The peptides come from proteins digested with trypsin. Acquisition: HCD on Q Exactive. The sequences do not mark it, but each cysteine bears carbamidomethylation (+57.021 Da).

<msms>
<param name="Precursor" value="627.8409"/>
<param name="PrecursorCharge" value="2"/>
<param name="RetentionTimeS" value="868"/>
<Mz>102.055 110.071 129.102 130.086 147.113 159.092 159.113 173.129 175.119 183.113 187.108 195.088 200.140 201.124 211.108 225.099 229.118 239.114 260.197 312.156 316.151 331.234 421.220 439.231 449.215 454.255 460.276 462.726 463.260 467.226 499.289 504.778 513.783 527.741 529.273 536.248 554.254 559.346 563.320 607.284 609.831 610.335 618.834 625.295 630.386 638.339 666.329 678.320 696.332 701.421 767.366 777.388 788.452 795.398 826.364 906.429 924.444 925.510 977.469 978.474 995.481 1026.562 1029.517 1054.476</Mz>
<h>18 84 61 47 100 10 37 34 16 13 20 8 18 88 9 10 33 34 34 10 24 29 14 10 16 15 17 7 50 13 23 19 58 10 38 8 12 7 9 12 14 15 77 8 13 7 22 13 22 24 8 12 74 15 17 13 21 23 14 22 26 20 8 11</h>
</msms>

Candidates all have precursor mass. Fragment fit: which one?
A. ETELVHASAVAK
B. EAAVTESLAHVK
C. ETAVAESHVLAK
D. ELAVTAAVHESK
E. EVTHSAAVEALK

Choice E, EVTHSAAVEALK.

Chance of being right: 99%
Interpreted peaks: y1 = 147.11, a2 = 201.12, imm(H) = 110.07, parent-H2O 2+ = 618.83, y8 = 788.45, y1-H2O = 129.10, y10 2+ = 513.78, y9 2+ = 463.26, y1-NH3 = 130.09, internal TH = 239.11, y2 = 260.20, b2 = 229.12, y3 = 331.23, b10 = 995.48, y7 = 701.42, y9 = 925.51, b7 = 696.33, b9 = 924.44, y10 = 1026.56, y10-H2O 2+ = 504.78, a1 = 102.06, y4 = 460.28, b4-H2O = 449.22, b8 = 795.40, y9-H2O 2+ = 454.26, b10-H2O = 977.47, y6 = 630.39, b9-H2O = 906.43, b4 = 467.23, b7-H2O = 678.32, b8-H2O = 777.39, b5 = 554.25, b6-H2O = 607.28, b3-H2O = 312.16, a4 = 439.23, internal HS = 225.10, y11 2+ = 563.32, b2-H2O = 211.11, b5-H2O = 536.25, b6 = 625.30, y5 = 559.35, b9 2+ = 462.73